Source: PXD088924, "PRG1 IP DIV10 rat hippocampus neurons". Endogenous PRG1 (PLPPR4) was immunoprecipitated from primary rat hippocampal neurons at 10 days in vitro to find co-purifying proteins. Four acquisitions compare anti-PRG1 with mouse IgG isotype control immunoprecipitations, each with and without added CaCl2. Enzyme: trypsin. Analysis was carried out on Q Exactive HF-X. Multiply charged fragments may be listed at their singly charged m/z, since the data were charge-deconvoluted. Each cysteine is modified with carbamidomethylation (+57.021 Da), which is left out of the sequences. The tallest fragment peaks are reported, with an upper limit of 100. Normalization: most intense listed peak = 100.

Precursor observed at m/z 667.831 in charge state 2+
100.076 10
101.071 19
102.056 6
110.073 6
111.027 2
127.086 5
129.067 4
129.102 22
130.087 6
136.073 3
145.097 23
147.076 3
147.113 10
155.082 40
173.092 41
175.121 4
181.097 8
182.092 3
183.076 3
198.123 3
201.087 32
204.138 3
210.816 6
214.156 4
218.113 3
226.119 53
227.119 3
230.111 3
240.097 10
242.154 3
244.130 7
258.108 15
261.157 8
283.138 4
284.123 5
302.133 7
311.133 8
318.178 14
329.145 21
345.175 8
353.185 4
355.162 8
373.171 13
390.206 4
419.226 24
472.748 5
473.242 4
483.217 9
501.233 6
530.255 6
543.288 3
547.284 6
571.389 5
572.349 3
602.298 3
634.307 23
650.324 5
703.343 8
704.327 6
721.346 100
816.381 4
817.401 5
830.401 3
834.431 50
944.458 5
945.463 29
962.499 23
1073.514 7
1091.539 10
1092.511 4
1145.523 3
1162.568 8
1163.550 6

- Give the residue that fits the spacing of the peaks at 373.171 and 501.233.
  The gap is 128.062, which matches glutamine (Q), residue mass 128.059.

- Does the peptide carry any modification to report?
  No modification to report.

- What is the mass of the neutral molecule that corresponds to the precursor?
  1333.647 Da, calculated as (m/z − 1.00728) × 2.

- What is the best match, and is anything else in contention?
  DKEQKQTNTDK
Chance of being right: 99%
Alternatives: none

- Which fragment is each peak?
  {"147.113": "y1", "834.431": "y7", "962.499": "y8", "1091.539": "y9", "244.130": "b2", "373.171": "b3", "501.233": "b4", "1073.514": "b9", "129.102": "y1-H2O", "130.087": "y1-NH3", "817.401": "y7-NH3", "945.463": "y8-NH3", "472.748": "y8-H2O++", "473.242": "y8-NH3++", "226.119": "b2-H2O", "355.162": "b3-H2O", "483.217": "b4-H2O", "345.175": "a3", "101.071": "imm. Q", "102.056": "imm. E"}

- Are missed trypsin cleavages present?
  No cut occurred after K2 and K5, so the count is 2.

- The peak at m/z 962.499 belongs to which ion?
  That peak, m/z 962.499, is y8: the last 8 residues (QKQTNTDK), charge 1+.